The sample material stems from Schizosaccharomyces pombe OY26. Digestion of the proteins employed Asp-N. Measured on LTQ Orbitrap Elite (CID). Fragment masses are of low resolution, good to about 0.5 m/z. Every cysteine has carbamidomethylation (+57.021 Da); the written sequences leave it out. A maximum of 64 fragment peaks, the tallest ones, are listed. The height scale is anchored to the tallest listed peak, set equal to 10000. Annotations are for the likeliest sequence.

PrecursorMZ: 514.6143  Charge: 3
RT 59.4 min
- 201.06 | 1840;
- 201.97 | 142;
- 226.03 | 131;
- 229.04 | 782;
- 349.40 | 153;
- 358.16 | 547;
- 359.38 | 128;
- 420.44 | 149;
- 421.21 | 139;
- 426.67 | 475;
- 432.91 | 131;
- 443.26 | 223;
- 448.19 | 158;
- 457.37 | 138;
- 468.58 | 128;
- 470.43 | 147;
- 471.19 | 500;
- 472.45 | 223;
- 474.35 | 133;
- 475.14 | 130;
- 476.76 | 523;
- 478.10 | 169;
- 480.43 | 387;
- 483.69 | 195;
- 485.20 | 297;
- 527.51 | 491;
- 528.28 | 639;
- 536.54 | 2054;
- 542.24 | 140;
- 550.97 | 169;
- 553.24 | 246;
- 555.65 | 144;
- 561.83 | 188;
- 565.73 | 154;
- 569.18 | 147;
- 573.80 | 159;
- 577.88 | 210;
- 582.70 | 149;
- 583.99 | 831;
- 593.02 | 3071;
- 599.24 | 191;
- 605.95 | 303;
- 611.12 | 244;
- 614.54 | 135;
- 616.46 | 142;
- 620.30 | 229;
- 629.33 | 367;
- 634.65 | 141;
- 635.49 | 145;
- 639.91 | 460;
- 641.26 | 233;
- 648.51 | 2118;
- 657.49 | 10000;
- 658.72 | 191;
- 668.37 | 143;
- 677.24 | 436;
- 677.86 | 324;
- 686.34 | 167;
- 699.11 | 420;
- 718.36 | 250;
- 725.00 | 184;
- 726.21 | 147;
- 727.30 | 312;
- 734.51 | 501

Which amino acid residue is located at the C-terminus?
The residue is glycine (G).

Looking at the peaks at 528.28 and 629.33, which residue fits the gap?
The residue mass of threonine (T) is 101.05, which matches the gap of 101.05.

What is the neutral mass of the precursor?
By the relation M = (m/z − 1.00728) × 3, M is 1540.821 Da.

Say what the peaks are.
y5: 528.28
y6 +T: 629.33
y10^2: 536.54
y11^2 +I: 593.02
y12^2 +E: 657.49
b2 +DI: 229.04
b3 +E: 358.16
b4 +I: 471.19
b11^2: 620.30
b12^2 +N: 677.24
y11-H2O^2: 583.99
y12-H2O^2: 648.51
a2: 201.06
a4: 443.26

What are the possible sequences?
DIEIARSQTPKNIG (0.99)

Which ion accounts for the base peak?
m/z 657.49 represents y12^2, namely the last 12 residues (EIARSQTPKNIG), charge 2+.

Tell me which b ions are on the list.
b2, b3, b4, b11 and b12.